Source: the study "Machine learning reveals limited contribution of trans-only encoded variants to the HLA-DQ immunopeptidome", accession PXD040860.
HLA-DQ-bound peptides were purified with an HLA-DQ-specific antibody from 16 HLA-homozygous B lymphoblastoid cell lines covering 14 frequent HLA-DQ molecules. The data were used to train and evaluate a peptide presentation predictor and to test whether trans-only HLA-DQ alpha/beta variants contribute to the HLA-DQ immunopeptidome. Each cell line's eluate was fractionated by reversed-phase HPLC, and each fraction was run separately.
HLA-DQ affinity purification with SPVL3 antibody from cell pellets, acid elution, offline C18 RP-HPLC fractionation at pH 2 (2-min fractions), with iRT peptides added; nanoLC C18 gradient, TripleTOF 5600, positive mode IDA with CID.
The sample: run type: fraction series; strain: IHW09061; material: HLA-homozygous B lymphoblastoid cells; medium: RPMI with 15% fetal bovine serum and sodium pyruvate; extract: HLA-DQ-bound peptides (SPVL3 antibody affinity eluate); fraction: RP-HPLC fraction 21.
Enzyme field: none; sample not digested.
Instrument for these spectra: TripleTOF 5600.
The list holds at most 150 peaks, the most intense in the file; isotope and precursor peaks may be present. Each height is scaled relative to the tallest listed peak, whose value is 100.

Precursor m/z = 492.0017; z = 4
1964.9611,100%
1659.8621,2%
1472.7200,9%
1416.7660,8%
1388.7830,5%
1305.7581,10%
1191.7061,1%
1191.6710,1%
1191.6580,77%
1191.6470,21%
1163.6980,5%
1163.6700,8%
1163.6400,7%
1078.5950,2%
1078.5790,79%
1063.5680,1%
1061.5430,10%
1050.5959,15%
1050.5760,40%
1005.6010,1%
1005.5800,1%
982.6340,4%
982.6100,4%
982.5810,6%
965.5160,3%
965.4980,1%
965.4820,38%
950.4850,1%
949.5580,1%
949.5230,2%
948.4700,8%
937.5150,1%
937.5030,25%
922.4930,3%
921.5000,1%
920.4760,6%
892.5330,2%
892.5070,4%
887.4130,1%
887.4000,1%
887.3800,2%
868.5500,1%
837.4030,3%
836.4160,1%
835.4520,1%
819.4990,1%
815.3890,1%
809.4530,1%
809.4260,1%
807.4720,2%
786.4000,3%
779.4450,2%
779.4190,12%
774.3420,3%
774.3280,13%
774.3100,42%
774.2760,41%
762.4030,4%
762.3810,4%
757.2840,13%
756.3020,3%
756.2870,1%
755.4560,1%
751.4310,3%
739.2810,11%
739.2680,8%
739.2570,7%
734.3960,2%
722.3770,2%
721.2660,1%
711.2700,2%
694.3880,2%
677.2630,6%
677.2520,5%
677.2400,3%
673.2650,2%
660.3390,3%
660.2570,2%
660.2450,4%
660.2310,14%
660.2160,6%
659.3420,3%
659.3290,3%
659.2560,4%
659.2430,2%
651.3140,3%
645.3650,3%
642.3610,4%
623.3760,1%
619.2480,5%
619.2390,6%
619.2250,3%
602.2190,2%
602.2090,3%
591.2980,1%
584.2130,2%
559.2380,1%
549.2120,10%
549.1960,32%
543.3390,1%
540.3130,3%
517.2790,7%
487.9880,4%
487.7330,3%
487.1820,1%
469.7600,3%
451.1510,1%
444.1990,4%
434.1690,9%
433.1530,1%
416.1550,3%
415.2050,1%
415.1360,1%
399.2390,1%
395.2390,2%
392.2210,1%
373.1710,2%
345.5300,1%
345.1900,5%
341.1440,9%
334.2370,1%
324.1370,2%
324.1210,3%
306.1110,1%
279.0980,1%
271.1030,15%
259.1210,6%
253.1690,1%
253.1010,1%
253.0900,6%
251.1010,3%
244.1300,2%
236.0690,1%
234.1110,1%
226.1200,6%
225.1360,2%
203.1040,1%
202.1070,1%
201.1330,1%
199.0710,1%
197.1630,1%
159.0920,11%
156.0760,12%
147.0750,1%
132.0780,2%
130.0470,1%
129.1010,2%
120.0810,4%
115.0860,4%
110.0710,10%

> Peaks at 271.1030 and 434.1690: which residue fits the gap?
Difference 163.0660, in line with tyrosine (Y) (residue mass 163.0633).

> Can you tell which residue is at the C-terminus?
The residue is histidine (H).

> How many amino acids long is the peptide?
Residues: 15.

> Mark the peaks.
imm(H) 110.0710
y1+ 156.0760
imm(W) 159.0920
b2-H2O+ 226.1200
b2+ 244.1300
internal-DY-CO 251.1010
y2-H2O+ 253.0900
y2+ 271.1030
internal-DY 279.0980
internal-PQD 341.1440
b3+ 373.1710
internal-EIR 399.2390
y3-H2O+ 416.1550
y3+ 434.1690
y7++ 444.1990
p-NH3++++ 487.7330
p-NH3++++ isotope 487.9880
y4+ 549.1960
internal-PQDYD 619.2390
b5+ 642.3610
y5-H2O+ 659.2430
y5-NH3+ 660.2310
y5+ 677.2520
a6+ 751.4310
y6-H2O+ 756.3020
y6-NH3+ 757.2840
b6-NH3+ 762.3810
y6+ 774.3100
b6+ 779.4190
y7+ 887.3800
a7+ 937.5030
b7-NH3+ 948.4700
b7+ 965.4820
a8+ 1050.5760
b8-NH3+ 1061.5430
b8+ 1078.5790
a9+ 1163.6700
b9+ 1191.6580
a11+ 1388.7830
b11+ 1416.7660
p+ 1964.9611

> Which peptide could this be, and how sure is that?
KDEIRHWILPQDYDH
Assignment confidence: 0.99

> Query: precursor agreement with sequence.
The calculated value is m/z 491.9958, and the resulting error is +12.0 ppm.

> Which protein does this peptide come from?
Reticulocalbin-1 (RCN1, Q15293), residues 266 to 280.

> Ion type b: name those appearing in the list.
b2, b3, b5, b6, b7, b8, b9 and b11.